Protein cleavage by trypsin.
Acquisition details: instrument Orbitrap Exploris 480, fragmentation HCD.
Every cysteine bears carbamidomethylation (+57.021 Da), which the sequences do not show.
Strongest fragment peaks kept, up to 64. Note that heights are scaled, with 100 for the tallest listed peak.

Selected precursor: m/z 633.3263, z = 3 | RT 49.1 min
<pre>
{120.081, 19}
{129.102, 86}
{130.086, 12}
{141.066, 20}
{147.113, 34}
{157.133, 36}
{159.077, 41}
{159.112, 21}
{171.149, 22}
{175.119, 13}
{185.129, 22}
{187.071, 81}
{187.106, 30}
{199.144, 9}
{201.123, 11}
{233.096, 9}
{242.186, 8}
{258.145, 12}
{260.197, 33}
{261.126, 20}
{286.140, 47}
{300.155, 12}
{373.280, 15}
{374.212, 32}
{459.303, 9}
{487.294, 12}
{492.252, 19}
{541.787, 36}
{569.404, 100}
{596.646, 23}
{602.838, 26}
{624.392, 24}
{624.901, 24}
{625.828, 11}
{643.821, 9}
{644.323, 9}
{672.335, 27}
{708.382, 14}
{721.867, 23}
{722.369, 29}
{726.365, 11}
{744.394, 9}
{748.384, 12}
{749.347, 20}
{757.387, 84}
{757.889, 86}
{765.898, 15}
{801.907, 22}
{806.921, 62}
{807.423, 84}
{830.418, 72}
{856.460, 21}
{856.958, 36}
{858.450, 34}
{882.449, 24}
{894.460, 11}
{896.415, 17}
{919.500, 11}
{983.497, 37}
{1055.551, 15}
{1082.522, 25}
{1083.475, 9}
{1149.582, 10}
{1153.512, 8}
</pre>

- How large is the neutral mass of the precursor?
  A neutral mass of 1896.957 Da follows from (m/z − 1.00728) × 3.

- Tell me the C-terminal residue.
  K (lysine).

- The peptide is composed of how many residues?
  It has 18 residues.

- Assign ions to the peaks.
  y1-H2O 129.102
y1-NH3 130.086
y1 147.113
a2 159.077
b2 187.071
y2-H2O 242.186
a3 258.145
y2 260.197
b3 286.140
y11(2+) 643.821
y11(2+) isotope 644.323
y12(2+) 672.335
y13(2+) 721.867
y13(2+) isotope 722.369
y6 748.384
y14(2+) 757.387
y14(2+) isotope 757.889
y15(2+) 806.921
y15(2+) isotope 807.423
y16(2+) 856.460
y16(2+) isotope 856.958
y10 1149.582

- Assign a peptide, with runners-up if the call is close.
  GEVVAVGHGTKDEEMVLK
Estimated confidence: secure